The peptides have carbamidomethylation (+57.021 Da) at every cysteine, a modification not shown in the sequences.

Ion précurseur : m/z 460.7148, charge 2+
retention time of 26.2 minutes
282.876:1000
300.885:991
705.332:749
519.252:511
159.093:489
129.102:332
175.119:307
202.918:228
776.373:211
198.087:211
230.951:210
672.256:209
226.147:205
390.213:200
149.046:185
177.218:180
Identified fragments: 705.332 [y5] | 519.252 [y4] | 159.093 [imm(W)] | 175.119 [y1] | 776.373 [y6] | 198.087 [b3-H2O] | 390.213 [y3]
Interpretation: GSAWEQSR
Match probability: 0.99
Precursor error: +0.3 ppm | Share of listed intensity explained: 43% | Protein: Filaggrin (FLG, P20930) | Termini: one end was not made by the enzyme

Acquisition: Taxonomy: Homo sapiens. Experimental condition: material: laser-microdissected kidney biopsy tissue (FFPE); clinical group: idiopathic nephrotic syndrome. The protease used was trypsin. The peptide ions were fragmented by HCD; the mass spectrometer was Orbitrap Exploris 480.